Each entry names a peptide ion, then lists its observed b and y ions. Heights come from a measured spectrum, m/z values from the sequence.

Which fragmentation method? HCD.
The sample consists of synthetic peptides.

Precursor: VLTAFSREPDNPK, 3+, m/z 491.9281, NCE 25
mass_to_charge:213.160 | rel:90 | ann:b2; mass_to_charge:244.166 | rel:20 | ann:y2; mass_to_charge:358.208 | rel:20 | ann:y3; mass_to_charge:545.270 | rel:60 | ann:y9++; mass_to_charge:570.288 | rel:10 | ann:y5; mass_to_charge:580.788 | rel:100 | ann:y10++
mass_to_charge:631.312 | rel:1000 | ann:y11++; mass_to_charge:687.854 | rel:190 | ann:y12++

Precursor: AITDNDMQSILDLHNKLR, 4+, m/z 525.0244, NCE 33
mass_to_charge:175.119 | rel:180 | ann:y1; mass_to_charge:185.128 | rel:290 | ann:b2; mass_to_charge:286.176 | rel:60 | ann:b3; mass_to_charge:288.203 | rel:100 | ann:y2; mass_to_charge:334.204 | rel:230 | ann:y5++; mass_to_charge:390.746 | rel:450 | ann:y6++
mass_to_charge:401.203 | rel:30 | ann:b4; mass_to_charge:416.298 | rel:90 | ann:y3; mass_to_charge:448.259 | rel:280 | ann:y7++; mass_to_charge:504.801 | rel:810 | ann:y8++; mass_to_charge:515.246 | rel:50 | ann:b5; mass_to_charge:530.341 | rel:380 | ann:y4
mass_to_charge:561.343 | rel:300 | ann:y9++; mass_to_charge:604.859 | rel:1000 | ann:y10++; mass_to_charge:630.273 | rel:320 | ann:b6; mass_to_charge:667.400 | rel:430 | ann:y5; mass_to_charge:668.888 | rel:250 | ann:y11++; mass_to_charge:734.409 | rel:120 | ann:y12++
mass_to_charge:761.313 | rel:40 | ann:b7; mass_to_charge:780.484 | rel:300 | ann:y6; mass_to_charge:791.922 | rel:90 | ann:y13++; mass_to_charge:848.944 | rel:110 | ann:y14++; mass_to_charge:895.511 | rel:380 | ann:y7; mass_to_charge:906.457 | rel:50 | ann:y15++
mass_to_charge:1008.595 | rel:290 | ann:y8; mass_to_charge:1121.679 | rel:70 | ann:y9; mass_to_charge:1208.711 | rel:70 | ann:y10

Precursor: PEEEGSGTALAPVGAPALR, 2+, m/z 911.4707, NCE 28
mass_to_charge:175.119 | rel:50 | ann:y1; mass_to_charge:227.103 | rel:130 | ann:b2; mass_to_charge:288.203 | rel:10 | ann:y2; mass_to_charge:356.145 | rel:170 | ann:b3; mass_to_charge:456.293 | rel:240 | ann:y4; mass_to_charge:485.188 | rel:180 | ann:b4
mass_to_charge:527.330 | rel:30 | ann:y5; mass_to_charge:542.209 | rel:50 | ann:b5; mass_to_charge:584.352 | rel:150 | ann:y6; mass_to_charge:629.241 | rel:60 | ann:b6; mass_to_charge:683.420 | rel:20 | ann:y7; mass_to_charge:686.263 | rel:30 | ann:b7
mass_to_charge:780.473 | rel:1000 | ann:y8; mass_to_charge:787.310 | rel:60 | ann:b8; mass_to_charge:798.423 | rel:20 | ann:y17++; mass_to_charge:851.510 | rel:560 | ann:y9; mass_to_charge:858.348 | rel:100 | ann:b9; mass_to_charge:964.594 | rel:290 | ann:y10
mass_to_charge:971.432 | rel:140 | ann:b10; mass_to_charge:1035.631 | rel:220 | ann:y11; mass_to_charge:1042.469 | rel:230 | ann:b11; mass_to_charge:1136.679 | rel:90 | ann:y12; mass_to_charge:1193.700 | rel:160 | ann:y13; mass_to_charge:1238.590 | rel:30 | ann:b13
mass_to_charge:1280.732 | rel:70 | ann:y14; mass_to_charge:1295.611 | rel:10 | ann:b14; mass_to_charge:1337.754 | rel:150 | ann:y15; mass_to_charge:1366.649 | rel:40 | ann:b15; mass_to_charge:1466.796 | rel:50 | ann:y16; mass_to_charge:1595.839 | rel:30 | ann:y17

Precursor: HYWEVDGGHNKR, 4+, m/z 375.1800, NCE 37
mass_to_charge:175.119 | rel:960 | ann:y1; mass_to_charge:244.108 | rel:20 | ann:b3++; mass_to_charge:277.662 | rel:660 | ann:y4++; mass_to_charge:301.130 | rel:1000 | ann:b2; mass_to_charge:303.214 | rel:260 | ann:y2; mass_to_charge:306.172 | rel:320 | ann:y5++
mass_to_charge:334.683 | rel:800 | ann:y6++; mass_to_charge:392.196 | rel:560 | ann:y7++; mass_to_charge:417.257 | rel:860 | ann:y3; mass_to_charge:441.731 | rel:30 | ann:y8++; mass_to_charge:487.209 | rel:350 | ann:b3; mass_to_charge:554.316 | rel:220 | ann:y4
mass_to_charge:598.249 | rel:20 | ann:b10++; mass_to_charge:611.337 | rel:130 | ann:y5; mass_to_charge:616.251 | rel:320 | ann:b4; mass_to_charge:668.359 | rel:250 | ann:y6; mass_to_charge:783.386 | rel:170 | ann:y7

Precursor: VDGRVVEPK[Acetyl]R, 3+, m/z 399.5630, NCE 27
mass_to_charge:175.119 | rel:20 | ann:y1; mass_to_charge:215.103 | rel:20 | ann:b2; mass_to_charge:221.642 | rel:30 | ann:y3++; mass_to_charge:442.277 | rel:140 | ann:y3; mass_to_charge:491.793 | rel:370 | ann:y8++; mass_to_charge:527.294 | rel:30 | ann:b5
mass_to_charge:549.307 | rel:1000 | ann:y9++; mass_to_charge:571.320 | rel:40 | ann:y4; mass_to_charge:626.362 | rel:20 | ann:b6; mass_to_charge:670.388 | rel:10 | ann:y5; mass_to_charge:769.457 | rel:10 | ann:y6

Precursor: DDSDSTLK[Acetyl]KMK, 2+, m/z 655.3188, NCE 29
mass_to_charge:147.113 | rel:190 | ann:y1; mass_to_charge:231.061 | rel:510 | ann:b2; mass_to_charge:278.153 | rel:240 | ann:y2; mass_to_charge:318.093 | rel:140 | ann:b3; mass_to_charge:395.746 | rel:30 | ann:y6++; mass_to_charge:406.248 | rel:300 | ann:y3
mass_to_charge:433.120 | rel:170 | ann:b4; mass_to_charge:439.262 | rel:280 | ann:y7++; mass_to_charge:496.776 | rel:180 | ann:y8++; mass_to_charge:520.152 | rel:60 | ann:b5; mass_to_charge:540.292 | rel:1000 | ann:y9++; mass_to_charge:576.354 | rel:310 | ann:y4
mass_to_charge:597.805 | rel:430 | ann:y10++; mass_to_charge:621.200 | rel:40 | ann:b6; mass_to_charge:689.438 | rel:280 | ann:y5; mass_to_charge:734.284 | rel:40 | ann:b7; mass_to_charge:790.486 | rel:300 | ann:y6; mass_to_charge:877.518 | rel:520 | ann:y7
mass_to_charge:904.389 | rel:70 | ann:b8; mass_to_charge:992.544 | rel:290 | ann:y8; mass_to_charge:1032.484 | rel:20 | ann:b9; mass_to_charge:1079.577 | rel:240 | ann:y9; mass_to_charge:1163.525 | rel:110 | ann:b10

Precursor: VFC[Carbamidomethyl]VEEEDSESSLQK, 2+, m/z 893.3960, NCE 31
mass_to_charge:147.113 | rel:120 | ann:y1; mass_to_charge:247.144 | rel:430 | ann:b2; mass_to_charge:275.171 | rel:150 | ann:y2; mass_to_charge:388.255 | rel:120 | ann:y3; mass_to_charge:407.175 | rel:940 | ann:b3; mass_to_charge:475.287 | rel:210 | ann:y4
mass_to_charge:506.243 | rel:60 | ann:b4; mass_to_charge:562.320 | rel:310 | ann:y5; mass_to_charge:635.286 | rel:40 | ann:b5; mass_to_charge:691.362 | rel:130 | ann:y6; mass_to_charge:778.394 | rel:360 | ann:y7; mass_to_charge:893.421 | rel:570 | ann:y8
mass_to_charge:1022.464 | rel:410 | ann:y9; mass_to_charge:1151.506 | rel:570 | ann:y10; mass_to_charge:1280.549 | rel:1000 | ann:y11; mass_to_charge:1379.617 | rel:440 | ann:y12; mass_to_charge:1539.648 | rel:230 | ann:y13

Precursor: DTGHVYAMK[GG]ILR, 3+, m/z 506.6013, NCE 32
mass_to_charge:175.119 | rel:350 | ann:y1; mass_to_charge:201.147 | rel:20 | ann:y3++; mass_to_charge:217.082 | rel:60 | ann:b2; mass_to_charge:288.203 | rel:520 | ann:y2; mass_to_charge:322.216 | rel:110 | ann:y4++; mass_to_charge:372.669 | rel:40 | ann:b7++
mass_to_charge:387.736 | rel:160 | ann:y5++; mass_to_charge:401.287 | rel:1000 | ann:y3; mass_to_charge:411.162 | rel:310 | ann:b4; mass_to_charge:423.255 | rel:30 | ann:y6++; mass_to_charge:504.787 | rel:10 | ann:y7++; mass_to_charge:510.231 | rel:350 | ann:b5
mass_to_charge:559.258 | rel:30 | ann:b9++; mass_to_charge:615.800 | rel:20 | ann:b10++; mass_to_charge:622.850 | rel:100 | ann:y9++; mass_to_charge:643.425 | rel:670 | ann:y4; mass_to_charge:651.361 | rel:100 | ann:y10++; mass_to_charge:673.294 | rel:300 | ann:b6
mass_to_charge:701.885 | rel:10 | ann:y11++; mass_to_charge:744.331 | rel:640 | ann:b7; mass_to_charge:774.465 | rel:260 | ann:y5; mass_to_charge:845.503 | rel:150 | ann:y6; mass_to_charge:875.372 | rel:220 | ann:b8; mass_to_charge:1008.566 | rel:150 | ann:y7
mass_to_charge:1107.634 | rel:70 | ann:y8; mass_to_charge:1117.510 | rel:20 | ann:b9

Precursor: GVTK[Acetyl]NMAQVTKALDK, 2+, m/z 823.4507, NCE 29
mass_to_charge:147.113 | rel:360 | ann:y1; mass_to_charge:157.097 | rel:130 | ann:b2; mass_to_charge:258.145 | rel:250 | ann:b3; mass_to_charge:262.140 | rel:540 | ann:y2; mass_to_charge:375.224 | rel:150 | ann:y3; mass_to_charge:446.261 | rel:350 | ann:y4
mass_to_charge:574.356 | rel:110 | ann:y5; mass_to_charge:609.829 | rel:100 | ann:y11++; mass_to_charge:675.404 | rel:400 | ann:y6; mass_to_charge:694.882 | rel:500 | ann:y12++; mass_to_charge:745.406 | rel:1000 | ann:y13++; mass_to_charge:774.472 | rel:240 | ann:y7
mass_to_charge:902.531 | rel:280 | ann:y8; mass_to_charge:971.498 | rel:100 | ann:b9; mass_to_charge:973.568 | rel:720 | ann:y9; mass_to_charge:1072.546 | rel:90 | ann:b10; mass_to_charge:1104.608 | rel:390 | ann:y10; mass_to_charge:1218.651 | rel:800 | ann:y11
mass_to_charge:1384.762 | rel:130 | ann:b13

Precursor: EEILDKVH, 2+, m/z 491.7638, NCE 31
mass_to_charge:156.077 | rel:870 | ann:y1; mass_to_charge:255.145 | rel:300 | ann:y2; mass_to_charge:259.092 | rel:720 | ann:b2; mass_to_charge:306.179 | rel:150 | ann:y5++; mass_to_charge:362.721 | rel:230 | ann:y6++; mass_to_charge:372.177 | rel:100 | ann:b3
mass_to_charge:383.240 | rel:260 | ann:y3; mass_to_charge:427.243 | rel:30 | ann:y7++; mass_to_charge:498.267 | rel:840 | ann:y4; mass_to_charge:611.351 | rel:1000 | ann:y5; mass_to_charge:724.435 | rel:360 | ann:y6; mass_to_charge:827.451 | rel:40 | ann:b7
mass_to_charge:853.478 | rel:30 | ann:y7

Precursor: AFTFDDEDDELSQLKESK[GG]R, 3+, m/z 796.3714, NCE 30
mass_to_charge:175.119 | rel:80 | ann:y1; mass_to_charge:219.113 | rel:460 | ann:b2; mass_to_charge:320.160 | rel:230 | ann:b3; mass_to_charge:381.217 | rel:20 | ann:y5++; mass_to_charge:417.257 | rel:20 | ann:y2; mass_to_charge:437.759 | rel:20 | ann:y6++
mass_to_charge:501.788 | rel:10 | ann:y7++; mass_to_charge:504.289 | rel:150 | ann:y3; mass_to_charge:545.304 | rel:90 | ann:y8++; mass_to_charge:601.846 | rel:70 | ann:y9++; mass_to_charge:633.331 | rel:220 | ann:y4; mass_to_charge:666.367 | rel:120 | ann:y10++
mass_to_charge:723.881 | rel:160 | ann:y11++; mass_to_charge:761.426 | rel:210 | ann:y5; mass_to_charge:781.394 | rel:260 | ann:y12++; mass_to_charge:845.916 | rel:280 | ann:y13++; mass_to_charge:874.510 | rel:130 | ann:y6; mass_to_charge:903.429 | rel:470 | ann:y14++
mass_to_charge:960.943 | rel:1000 | ann:y15++; mass_to_charge:1002.569 | rel:80 | ann:y7; mass_to_charge:1034.477 | rel:600 | ann:y16++; mass_to_charge:1085.001 | rel:530 | ann:y17++; mass_to_charge:1089.601 | rel:210 | ann:y8; mass_to_charge:1202.685 | rel:70 | ann:y9
mass_to_charge:1331.728 | rel:40 | ann:y10; mass_to_charge:1446.755 | rel:10 | ann:y11; mass_to_charge:1561.782 | rel:10 | ann:y12

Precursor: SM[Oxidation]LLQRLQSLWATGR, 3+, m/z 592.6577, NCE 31
mass_to_charge:175.119 | rel:100 | ann:y1; mass_to_charge:232.140 | rel:30 | ann:y2; mass_to_charge:235.075 | rel:330 | ann:b2; mass_to_charge:333.188 | rel:90 | ann:y3; mass_to_charge:348.159 | rel:180 | ann:b3; mass_to_charge:373.205 | rel:50 | ann:b6++
mass_to_charge:404.225 | rel:230 | ann:y4; mass_to_charge:537.292 | rel:50 | ann:b9++; mass_to_charge:590.305 | rel:330 | ann:y5; mass_to_charge:594.336 | rel:70 | ann:y10++; mass_to_charge:658.365 | rel:340 | ann:y11++; mass_to_charge:703.389 | rel:80 | ann:y6
mass_to_charge:714.907 | rel:590 | ann:y12++; mass_to_charge:722.392 | rel:60 | ann:b12++; mass_to_charge:745.403 | rel:80 | ann:b6; mass_to_charge:771.449 | rel:1000 | ann:y13++; mass_to_charge:790.421 | rel:140 | ann:y7; mass_to_charge:858.487 | rel:60 | ann:b7
mass_to_charge:986.545 | rel:40 | ann:b8; mass_to_charge:1031.563 | rel:30 | ann:y9

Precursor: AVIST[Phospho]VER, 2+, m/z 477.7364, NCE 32
mass_to_charge:171.113 | rel:1000 | ann:b2; mass_to_charge:175.119 | rel:290 | ann:y1; mass_to_charge:284.197 | rel:140 | ann:b3; mass_to_charge:304.162 | rel:330 | ann:y2; mass_to_charge:392.684 | rel:280 | ann:y6++; mass_to_charge:403.230 | rel:410 | ann:y3
mass_to_charge:584.244 | rel:70 | ann:y4; mass_to_charge:671.276 | rel:800 | ann:y5; mass_to_charge:784.360 | rel:880 | ann:y6; mass_to_charge:883.428 | rel:30 | ann:y7